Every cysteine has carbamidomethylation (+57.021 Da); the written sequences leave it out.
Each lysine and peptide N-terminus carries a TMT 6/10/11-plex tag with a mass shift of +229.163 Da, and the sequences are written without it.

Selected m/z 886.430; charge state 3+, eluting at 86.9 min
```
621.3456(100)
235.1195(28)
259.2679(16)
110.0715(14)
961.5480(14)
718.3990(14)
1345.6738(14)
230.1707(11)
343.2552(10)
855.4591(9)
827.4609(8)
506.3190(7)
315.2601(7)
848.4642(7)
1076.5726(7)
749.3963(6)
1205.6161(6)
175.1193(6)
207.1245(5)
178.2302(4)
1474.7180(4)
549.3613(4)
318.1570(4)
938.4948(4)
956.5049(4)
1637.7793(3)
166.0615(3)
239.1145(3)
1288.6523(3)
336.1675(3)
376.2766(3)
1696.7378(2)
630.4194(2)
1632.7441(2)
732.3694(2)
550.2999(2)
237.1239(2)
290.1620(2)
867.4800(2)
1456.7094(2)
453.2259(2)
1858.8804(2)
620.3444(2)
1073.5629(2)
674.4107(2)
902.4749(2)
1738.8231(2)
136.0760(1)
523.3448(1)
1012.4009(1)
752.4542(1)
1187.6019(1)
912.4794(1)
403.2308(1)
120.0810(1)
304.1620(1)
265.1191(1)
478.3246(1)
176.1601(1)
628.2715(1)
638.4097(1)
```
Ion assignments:
621.3456  b3+
235.1195  int. PH
110.0715  H immonium
961.5480  y8+
718.3990  b4+
1345.6738  y12-CH4SO+
230.1707  tag ion
343.2552  b1+
855.4591  b5+
827.4609  a5+
506.3190  b2+
315.2601  a1+
848.4642  y7+
1076.5726  y9+
749.3963  y6+
1205.6161  y10+
175.1193  y1+
207.1245  int. PH-CO
1474.7180  y13-CH4SO+
318.1570  int. PHT-H2O
938.4948  b6-H2O+
956.5049  b6+
1637.7793  y14-CH4SO+
239.1145  int. HT
1288.6523  y11-CH4SO+
336.1675  int. PHT
1696.7378  b12+
1632.7441  b12-CH4SO+
732.3694  y6-NH3+
550.2999  y4+
237.1239  int. TY-CO
1738.8231  y15-CH4SO+
136.0760  Y immonium
1187.6019  y10-H2O+
403.2308  y3+
120.0810  F immonium
304.1620  y2+
265.1191  int. TY
478.3246  a2+
628.2715  int. PHTYE
Potential peptides:
- IYDPHTYEGM[+15.9949]EDLVQAFVER 0.95
- IYDPHTYEGM[+15.9949]EDLVAQFVER 0.05
Modified residues: oxidation on M10
Intensity explained: 85%
Cleavages seen: 15 of 19
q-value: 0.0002
Order not fixed by the main ion series: Y7-M10, Q15-A16

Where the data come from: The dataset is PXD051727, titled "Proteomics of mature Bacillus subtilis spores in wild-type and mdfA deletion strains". Source organism: Bacillus subtilis PY79. Conditions of this sample: strain: PY79; material: mature spores; extract: high pH reversed-phase peptide fraction; fraction: 2. Proteins were proteolysed with trypsin. Acquisition instrument: Orbitrap Fusion.